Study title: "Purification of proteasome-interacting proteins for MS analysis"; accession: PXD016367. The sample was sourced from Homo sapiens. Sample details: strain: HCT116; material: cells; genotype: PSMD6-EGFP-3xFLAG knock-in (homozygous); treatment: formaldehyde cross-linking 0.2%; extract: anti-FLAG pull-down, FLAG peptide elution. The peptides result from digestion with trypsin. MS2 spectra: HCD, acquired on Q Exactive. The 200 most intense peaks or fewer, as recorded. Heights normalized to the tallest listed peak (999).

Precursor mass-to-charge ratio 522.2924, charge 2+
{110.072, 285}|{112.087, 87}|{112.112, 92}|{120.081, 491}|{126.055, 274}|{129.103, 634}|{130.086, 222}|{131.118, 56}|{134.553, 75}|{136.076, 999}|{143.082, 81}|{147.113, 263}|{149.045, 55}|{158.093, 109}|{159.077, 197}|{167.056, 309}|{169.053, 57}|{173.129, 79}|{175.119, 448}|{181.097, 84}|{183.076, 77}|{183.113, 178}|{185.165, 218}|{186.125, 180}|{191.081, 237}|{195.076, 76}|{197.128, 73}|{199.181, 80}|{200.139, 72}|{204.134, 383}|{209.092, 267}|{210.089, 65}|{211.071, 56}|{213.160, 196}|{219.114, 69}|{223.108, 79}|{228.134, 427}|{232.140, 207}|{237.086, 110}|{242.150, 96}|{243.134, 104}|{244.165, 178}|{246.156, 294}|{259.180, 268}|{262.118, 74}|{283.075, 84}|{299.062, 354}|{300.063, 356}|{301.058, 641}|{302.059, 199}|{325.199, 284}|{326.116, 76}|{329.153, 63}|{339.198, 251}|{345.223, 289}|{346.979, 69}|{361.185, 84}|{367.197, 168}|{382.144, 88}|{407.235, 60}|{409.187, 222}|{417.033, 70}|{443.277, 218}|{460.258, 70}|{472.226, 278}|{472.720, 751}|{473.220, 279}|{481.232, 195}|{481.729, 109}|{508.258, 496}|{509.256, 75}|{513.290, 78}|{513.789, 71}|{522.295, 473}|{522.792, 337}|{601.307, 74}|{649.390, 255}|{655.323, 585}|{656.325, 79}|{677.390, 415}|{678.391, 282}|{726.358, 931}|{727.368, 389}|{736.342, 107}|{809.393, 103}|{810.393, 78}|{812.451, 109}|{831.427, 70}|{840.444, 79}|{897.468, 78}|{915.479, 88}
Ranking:
1) (+26.02)-FLRPHYGK: 75%
2) another sequence or form: 25%
Peak assignments:
- 110.072: imm. H
- 112.087: imm. R-NH3
- 120.081: imm. F
- 129.103: y1-H2O
- 130.086: y1-NH3
- 136.076: imm. Y
- 147.113: y1
- 186.125: y2-H2O
- 204.134: y2
- 259.180: a2
- 339.198: b5^2+
- 367.197: y3
- 443.277: b3
- 513.290: precursor-H2O^2+
- 513.789: precursor-H2O^2+ 13C
- 522.295: precursor^2+
- 522.792: precursor^2+ 13C
- 601.307: y5
- 649.390: a5
- 677.390: b5
- 678.391: b5 13C
- 812.451: a6
- 840.444: b6
- 897.468: b7